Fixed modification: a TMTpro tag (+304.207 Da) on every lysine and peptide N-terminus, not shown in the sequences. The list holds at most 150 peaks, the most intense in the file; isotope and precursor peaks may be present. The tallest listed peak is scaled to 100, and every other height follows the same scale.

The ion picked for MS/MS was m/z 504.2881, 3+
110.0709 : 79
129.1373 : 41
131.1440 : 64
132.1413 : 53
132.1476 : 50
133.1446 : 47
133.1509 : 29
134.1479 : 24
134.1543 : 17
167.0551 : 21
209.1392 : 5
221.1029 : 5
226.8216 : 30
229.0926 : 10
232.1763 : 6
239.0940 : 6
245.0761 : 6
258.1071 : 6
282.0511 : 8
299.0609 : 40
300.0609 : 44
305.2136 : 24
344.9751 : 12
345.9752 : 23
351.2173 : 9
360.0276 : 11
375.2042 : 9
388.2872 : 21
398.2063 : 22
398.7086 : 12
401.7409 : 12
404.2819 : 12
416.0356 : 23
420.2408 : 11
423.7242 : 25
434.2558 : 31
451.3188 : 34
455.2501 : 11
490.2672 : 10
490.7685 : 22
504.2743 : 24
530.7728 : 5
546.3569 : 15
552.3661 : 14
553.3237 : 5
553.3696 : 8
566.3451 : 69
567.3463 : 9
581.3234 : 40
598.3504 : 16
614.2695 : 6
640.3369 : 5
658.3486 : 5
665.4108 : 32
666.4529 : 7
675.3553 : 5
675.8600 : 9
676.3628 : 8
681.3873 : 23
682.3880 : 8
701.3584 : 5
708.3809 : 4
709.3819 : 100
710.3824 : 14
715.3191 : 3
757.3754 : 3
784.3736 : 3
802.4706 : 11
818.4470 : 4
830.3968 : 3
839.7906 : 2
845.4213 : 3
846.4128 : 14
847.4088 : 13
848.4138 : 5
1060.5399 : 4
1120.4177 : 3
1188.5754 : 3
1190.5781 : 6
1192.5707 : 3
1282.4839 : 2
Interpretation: EFQHVDK (99%)
Elemental formula: C56[13C]14H109N13[15N]4O19
Monoisotopic mass: 1509.8437 Da
Precursor mass error: -0.8 ppm
Bond coverage: 6 of 6
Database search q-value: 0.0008
Observed mass: 1509.842 Da
Fragment matches:
451.3188 → y1
566.3451 → y2
665.4108 → y3
802.4706 → y4
401.7409 → y4^2
434.2558 → b1
581.3234 → b2
709.3819 → b3
423.7242 → b4^2
1060.5399 → b6
530.7728 → b6^2
553.3237 → a2
681.3873 → a3
110.0709 → imm H
305.2136 → whole tag
129.1373 → tag reporter
131.1440 → tag reporter
132.1413 → tag reporter
132.1476 → tag reporter
133.1446 → tag reporter
133.1509 → tag reporter
134.1479 → tag reporter
134.1543 → tag reporter
567.3463 → y2 iso1
682.3880 → a3 iso1
710.3824 → b3 iso1

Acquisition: The protein sample was treated with trypsin for digestion. The mass spectrometer used for acquisition was Orbitrap Fusion Lumos.